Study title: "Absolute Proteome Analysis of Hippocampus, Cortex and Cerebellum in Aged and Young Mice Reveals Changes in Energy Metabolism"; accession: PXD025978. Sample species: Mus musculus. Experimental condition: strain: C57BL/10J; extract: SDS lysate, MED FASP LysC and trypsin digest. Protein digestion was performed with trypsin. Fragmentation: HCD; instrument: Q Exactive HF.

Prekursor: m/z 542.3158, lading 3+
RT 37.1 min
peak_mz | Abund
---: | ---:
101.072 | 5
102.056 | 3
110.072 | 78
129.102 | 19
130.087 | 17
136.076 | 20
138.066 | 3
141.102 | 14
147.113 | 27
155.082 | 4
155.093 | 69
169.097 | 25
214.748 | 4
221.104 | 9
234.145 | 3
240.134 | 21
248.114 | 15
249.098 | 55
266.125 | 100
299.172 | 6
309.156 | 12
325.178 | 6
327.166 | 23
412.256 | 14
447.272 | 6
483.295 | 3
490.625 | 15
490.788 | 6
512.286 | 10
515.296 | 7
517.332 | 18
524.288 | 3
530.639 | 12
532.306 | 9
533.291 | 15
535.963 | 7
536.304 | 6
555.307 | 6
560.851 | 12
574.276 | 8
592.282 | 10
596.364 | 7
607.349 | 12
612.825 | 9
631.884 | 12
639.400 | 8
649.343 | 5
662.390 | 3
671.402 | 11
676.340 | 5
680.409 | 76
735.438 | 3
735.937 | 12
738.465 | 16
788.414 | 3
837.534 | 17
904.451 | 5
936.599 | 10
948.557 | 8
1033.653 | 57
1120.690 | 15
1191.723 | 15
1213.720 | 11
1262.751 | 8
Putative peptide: HQPAASPVVVRAPPAK
Confidence in the match: near certain
Modifications: none; Elemental formula: C73H121N23O19; Calculated mass: 1623.9209 Da; Precursor error: +2.9 ppm; Explained intensity: 73%; Cleavages seen: 12 of 15; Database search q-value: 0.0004; Protein: Myelin-associated oligodendrocyte basic protein (Mobp, Q9D2P8); Location: 80-95; Observed mass: 1623.926 Da; Order not shown by the fragments: H1-Q2, P13-A15
Identified fragments: 101.07 (imm. Q) | 110.07 (imm. H) | 129.10 (y_1-H2O) | 130.09 (y_1-NH3) | 141.10 (internal PA-CO) | 147.11 (y_1) | 169.10 (internal PA) | 240.13 (internal PAA) | 248.11 (b_2-H2O) | 249.10 (b_2-NH3) | 266.13 (b_2) | 327.17 (internal PAAS) | 412.26 (y_4) | 483.30 (y_5) | 517.33 (y_10^2) | 536.30 (precursor-H2O^3) | 560.85 (y_11^2) | 574.28 (b_6-H2O) | 592.28 (b_6) | 596.36 (y_12^2) | 607.35 (b_12^2) | 631.88 (y_13^2) | 639.40 (y_6) | 671.40 (y_14-H2O^2) | 680.41 (y_14^2) | 735.44 (y_15-H2O^2) | 735.94 (y_15-NH3^2) | 738.47 (y_7) | 788.41 (b_8) | 837.53 (y_8) | 936.60 (y_9) | 1033.65 (y_10) | 1120.69 (y_11) | 1191.72 (y_12) | 1262.75 (y_13)